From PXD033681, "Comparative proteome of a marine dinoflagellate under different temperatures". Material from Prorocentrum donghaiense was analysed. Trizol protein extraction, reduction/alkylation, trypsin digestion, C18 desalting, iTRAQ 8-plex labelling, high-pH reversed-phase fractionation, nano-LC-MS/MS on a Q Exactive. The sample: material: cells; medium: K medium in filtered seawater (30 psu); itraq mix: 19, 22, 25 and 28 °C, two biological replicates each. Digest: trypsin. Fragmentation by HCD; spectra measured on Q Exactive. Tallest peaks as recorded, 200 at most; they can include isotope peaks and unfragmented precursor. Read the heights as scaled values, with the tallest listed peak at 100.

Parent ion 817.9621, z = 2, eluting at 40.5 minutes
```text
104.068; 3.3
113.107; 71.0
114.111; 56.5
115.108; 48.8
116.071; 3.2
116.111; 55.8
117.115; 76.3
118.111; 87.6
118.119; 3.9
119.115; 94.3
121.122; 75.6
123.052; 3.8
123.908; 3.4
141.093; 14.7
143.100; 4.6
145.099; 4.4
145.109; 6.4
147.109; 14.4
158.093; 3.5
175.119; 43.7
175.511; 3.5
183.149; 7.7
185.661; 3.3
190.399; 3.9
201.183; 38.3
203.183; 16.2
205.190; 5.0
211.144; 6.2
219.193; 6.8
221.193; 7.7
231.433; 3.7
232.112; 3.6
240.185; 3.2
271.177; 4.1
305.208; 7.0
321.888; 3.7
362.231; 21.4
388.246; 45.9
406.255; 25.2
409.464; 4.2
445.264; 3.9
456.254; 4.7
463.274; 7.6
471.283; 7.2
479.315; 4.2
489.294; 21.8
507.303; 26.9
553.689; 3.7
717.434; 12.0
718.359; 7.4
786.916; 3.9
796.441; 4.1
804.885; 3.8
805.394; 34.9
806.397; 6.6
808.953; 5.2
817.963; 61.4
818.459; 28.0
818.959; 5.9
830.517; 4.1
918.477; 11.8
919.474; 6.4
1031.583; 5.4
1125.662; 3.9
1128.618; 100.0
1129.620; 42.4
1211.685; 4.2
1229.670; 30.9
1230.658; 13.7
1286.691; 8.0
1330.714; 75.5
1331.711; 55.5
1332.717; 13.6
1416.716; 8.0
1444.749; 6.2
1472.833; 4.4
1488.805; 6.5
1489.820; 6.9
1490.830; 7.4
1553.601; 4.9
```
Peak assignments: 175.119 = y1+ +R | 718.359 = y7+ | 805.394 = y8+ +S | 918.477 = y9+ +I | 1031.583 = y10+ +I | 1128.618 = y11+ +P | 1229.670 = y12+ +T | 406.255 = b1+ +(itraq8)-T | 507.303 = b2+ +T | 717.434 = b4+ +PI | 830.517 = b5+ +I | 158.093 = y1-NH3+ | 271.177 = y2-NH3+ | 456.254 = y4-NH3+ | 489.294 = b2-H2O+ | 1330.714 = b11-NH3+ | 479.315 = a2+ | 808.953 = parent-H2O++ | 817.963 = parent++ | 183.149 = internal PI-CO | 211.144 = internal PI | 305.208 = cleaved tag | 113.107 = tag reporter | 114.111 = tag reporter | 115.108 = tag reporter | 116.111 = tag reporter | 117.115 = tag reporter | 118.111 = tag reporter | 118.119 = tag reporter | 119.115 = tag reporter | 121.122 = tag reporter | 806.397 = y8+ M+1 | 818.459 = parent++ M+1 | 818.959 = parent++ M+2 | 919.474 = y9+ M+1 | 1129.620 = y11+ M+1 | 1331.711 = b11-NH3+ M+1 | 1332.717 = b11-NH3+ M+2
Match: (itraq8)-TTPIISGGMNALR
Certainty: 50%
Alternatives: (itraq8)-TTPLISGGMNALR - 50%
These differ only by I and L, which have the same mass.